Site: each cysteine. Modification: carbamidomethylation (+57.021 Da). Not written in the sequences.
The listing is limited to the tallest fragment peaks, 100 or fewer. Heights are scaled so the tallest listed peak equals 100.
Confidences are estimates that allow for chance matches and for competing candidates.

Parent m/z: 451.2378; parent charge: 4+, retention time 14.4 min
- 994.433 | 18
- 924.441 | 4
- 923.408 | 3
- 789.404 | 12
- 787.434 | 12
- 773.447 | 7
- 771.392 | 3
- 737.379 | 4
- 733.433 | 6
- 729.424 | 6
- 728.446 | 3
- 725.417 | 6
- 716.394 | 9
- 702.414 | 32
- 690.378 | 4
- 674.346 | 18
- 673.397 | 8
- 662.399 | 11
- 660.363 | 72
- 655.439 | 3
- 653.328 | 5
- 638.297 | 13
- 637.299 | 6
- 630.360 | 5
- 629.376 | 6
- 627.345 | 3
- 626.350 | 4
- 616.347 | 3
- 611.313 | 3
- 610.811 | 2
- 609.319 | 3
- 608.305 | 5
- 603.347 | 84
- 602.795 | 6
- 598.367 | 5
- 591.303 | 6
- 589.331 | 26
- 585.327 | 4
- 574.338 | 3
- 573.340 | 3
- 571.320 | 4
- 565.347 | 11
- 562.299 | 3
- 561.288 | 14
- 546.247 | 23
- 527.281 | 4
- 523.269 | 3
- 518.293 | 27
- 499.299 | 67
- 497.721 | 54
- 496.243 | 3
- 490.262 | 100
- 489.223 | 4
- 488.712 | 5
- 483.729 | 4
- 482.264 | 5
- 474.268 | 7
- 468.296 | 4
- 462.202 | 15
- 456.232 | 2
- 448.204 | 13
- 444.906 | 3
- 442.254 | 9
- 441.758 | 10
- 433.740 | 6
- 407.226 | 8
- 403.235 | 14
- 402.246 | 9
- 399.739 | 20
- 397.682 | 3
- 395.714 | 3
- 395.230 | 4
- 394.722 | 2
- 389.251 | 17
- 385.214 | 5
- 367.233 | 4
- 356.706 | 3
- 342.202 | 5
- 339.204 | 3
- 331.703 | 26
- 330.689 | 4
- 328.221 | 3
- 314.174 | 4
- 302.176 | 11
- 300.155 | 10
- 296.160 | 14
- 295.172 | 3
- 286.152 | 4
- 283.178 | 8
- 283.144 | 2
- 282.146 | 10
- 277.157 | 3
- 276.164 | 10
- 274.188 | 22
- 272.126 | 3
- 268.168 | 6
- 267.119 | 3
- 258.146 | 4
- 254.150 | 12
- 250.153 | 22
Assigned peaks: 402.246: y3, 499.299: y4, 250.153: y4++, 598.367: y5, 397.682: b7++, 462.202: b8++, 994.433: b9, 497.721: b9++, 546.247: b10++, 602.795: b11++, 286.152: y2-NH3, 488.712: b9-H2O++
Assignment: AHDRGQEEAPIVPVQR (prob. 90%)
Chemical formula: C76H124N26O25
Theoretical neutral mass: 1800.9231 Da
Species: Myxococcus xanthus
Neutral mass: 1800.922 Da
Order not shown by the fragments: A1-E7, V14-R16
Likely co-fragmented peptide: ELAAEITR (2+), giving 389.251: y3, 518.293: y4, 589.331: y5, 660.363: y6, 773.447: y7

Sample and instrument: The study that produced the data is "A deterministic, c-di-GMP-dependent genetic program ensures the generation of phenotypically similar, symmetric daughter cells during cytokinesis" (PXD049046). Sample organism: Myxococcus xanthus. Recorded for this sample: material: cells; treatment: biotin 100 µM and cephalexin 35 µg/ml; time: 4 h; medium: 1% CTT liquid medium; extract: streptavidin enrichment of biotinylated proteins, on-bead tryptic digest. Digestion was done with trypsin. Peptides were fragmented with HCD and the spectra were recorded on Orbitrap Exploris 480.